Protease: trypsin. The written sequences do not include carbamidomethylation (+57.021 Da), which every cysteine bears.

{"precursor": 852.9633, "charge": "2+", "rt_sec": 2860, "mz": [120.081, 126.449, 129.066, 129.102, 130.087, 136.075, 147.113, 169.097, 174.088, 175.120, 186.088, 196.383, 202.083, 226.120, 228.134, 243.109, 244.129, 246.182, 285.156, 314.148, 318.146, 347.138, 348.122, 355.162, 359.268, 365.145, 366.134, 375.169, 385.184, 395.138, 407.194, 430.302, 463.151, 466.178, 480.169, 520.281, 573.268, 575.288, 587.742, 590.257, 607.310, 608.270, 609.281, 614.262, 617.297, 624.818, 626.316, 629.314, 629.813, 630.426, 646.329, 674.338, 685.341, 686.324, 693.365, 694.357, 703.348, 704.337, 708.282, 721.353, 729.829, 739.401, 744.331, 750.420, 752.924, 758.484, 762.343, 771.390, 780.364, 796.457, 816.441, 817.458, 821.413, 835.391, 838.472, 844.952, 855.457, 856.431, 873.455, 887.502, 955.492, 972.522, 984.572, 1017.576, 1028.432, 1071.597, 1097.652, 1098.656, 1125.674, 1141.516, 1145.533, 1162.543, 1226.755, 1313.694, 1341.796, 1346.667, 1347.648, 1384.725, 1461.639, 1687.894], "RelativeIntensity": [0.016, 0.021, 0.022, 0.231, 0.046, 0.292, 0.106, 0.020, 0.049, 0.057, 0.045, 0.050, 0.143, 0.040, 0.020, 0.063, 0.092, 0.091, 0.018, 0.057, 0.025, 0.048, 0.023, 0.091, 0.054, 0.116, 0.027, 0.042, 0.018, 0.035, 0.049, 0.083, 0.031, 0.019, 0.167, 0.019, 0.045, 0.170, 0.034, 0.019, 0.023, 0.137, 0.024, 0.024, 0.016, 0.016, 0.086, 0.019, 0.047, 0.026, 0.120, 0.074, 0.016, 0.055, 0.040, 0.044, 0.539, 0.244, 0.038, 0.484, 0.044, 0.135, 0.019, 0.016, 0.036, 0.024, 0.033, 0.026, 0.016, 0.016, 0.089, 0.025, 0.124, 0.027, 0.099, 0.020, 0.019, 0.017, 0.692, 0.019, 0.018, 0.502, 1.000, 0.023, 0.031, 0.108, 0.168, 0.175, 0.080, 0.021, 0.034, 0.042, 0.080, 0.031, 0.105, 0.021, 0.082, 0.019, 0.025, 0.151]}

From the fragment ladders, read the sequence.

The precursor's neutral mass is 1703.912 Da, given m/z 852.9633 and charge 2+.

y ladder as read from the C-terminus, with water plus a proton (19.018) as the base:
y1 147.113: +128.095 = K
y2 246.182: +99.069 = V
y3 359.268: +113.086 = L/I
y4 430.302: +71.034 = A
y6 630.426: +200.124 = a gap that could be L/I + S, or T + V
y7 758.484: +128.058 = Q
y9 984.572: +226.088 = a gap that could be E + P
y10 1097.652: +113.080 = L/I
From: last y ion; to: whole peptide (MH+); difference: 607.27 = an unresolved gap

b series | from N-terminus | start H+ (1.007):
b2 202.083: +201.076 = a gap that could be N + S
b3 365.145: +163.062 = Y
b4 480.169: +115.024 = D
b5 608.270: +128.101 = K
b6 721.353: +113.083 = L/I
b 1162.543: +441.190 = an unresolved gap
b 1346.667: +184.124 = a gap that could be A + L/I
From the last b ion up to MH+ less water: 340.24 = an unresolved gap

Joining the ladders at b 1162.543 and y 630.426: 87.04 = S
Joining the ladders at b 1162.543 and y 430.302: 113.08 = L/I

Result: [gap 201.076]YDKL[gap 226.088]QSLALVK, incomplete where a mass is shown. L is written for L/I.

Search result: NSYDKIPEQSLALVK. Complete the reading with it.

Gap 201.076 -> NS (201.075)
Gap 226.088 -> PE (226.095)
The whole peptide comes to 1703.909 Da, against 1703.912 measured.

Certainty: almost certain
Matched peaks:
y_1: 147.113
y_2: 246.182
y_3: 359.268
y_4: 430.302
y_6: 630.426
y_7: 758.484
y_9: 984.572
y_10: 1097.652
b_2: 202.083
b_3: 365.145
b_4: 480.169
b_5: 608.270
b_6: 721.353
b_10: 1162.543
b_12: 1346.667
y_1-H2O: 129.102
y_1-NH3: 130.087
b_3-H2O: 347.138
b_3-NH3: 348.122
b_4-NH3: 463.151
b_5-H2O: 590.257
b_6-H2O: 703.348
b_6-NH3: 704.337
b_10-NH3: 1145.533
b_10-NH3++: 573.268
b_11-H2O++: 629.314
b_11-NH3++: 629.813
b_14-NH3++: 771.390
a_2: 174.088
int(DK): 244.129
int(PEQ): 355.162
int(YDK): 407.194
int(YDKI): 520.281
int(PEQSLA): 626.316
immonium Y: 136.075
y_10 isotope: 1098.656